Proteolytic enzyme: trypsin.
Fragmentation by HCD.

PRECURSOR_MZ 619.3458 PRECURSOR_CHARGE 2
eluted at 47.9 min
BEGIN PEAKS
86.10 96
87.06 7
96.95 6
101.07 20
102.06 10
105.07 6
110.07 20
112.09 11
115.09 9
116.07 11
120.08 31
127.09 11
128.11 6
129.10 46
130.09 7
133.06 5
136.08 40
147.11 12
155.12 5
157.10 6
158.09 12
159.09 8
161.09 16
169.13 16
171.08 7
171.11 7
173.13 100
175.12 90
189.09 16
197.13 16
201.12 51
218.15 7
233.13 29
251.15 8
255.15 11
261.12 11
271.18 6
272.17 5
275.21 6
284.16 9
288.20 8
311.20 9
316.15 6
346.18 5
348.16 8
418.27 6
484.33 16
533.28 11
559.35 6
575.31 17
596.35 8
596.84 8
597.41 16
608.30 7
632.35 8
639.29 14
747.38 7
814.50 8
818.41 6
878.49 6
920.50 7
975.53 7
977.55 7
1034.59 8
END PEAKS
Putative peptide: VPYSILM[+15.9949]SLAK - very strong, 98%
Modified residues: oxidation on M7
Elemental formula: C57H96N12O16S
Precursor error: -1.4 ppm
Intensity explained: 31%
Order not fixed by the main ion series: V1-P2, Y3-M7, S8-L9
Ion assignments: Imm-L/I 86.10, y1-H2O+ 129.10, y1-NH3+ 130.09, Imm-Y 136.08, y1+ 147.11, a2+ 169.13, b2+ 197.13, y2-NH3+ 201.12, y2+ 218.15, int PYS 348.16, y4+ 418.27, y8-CH4SO+ 814.50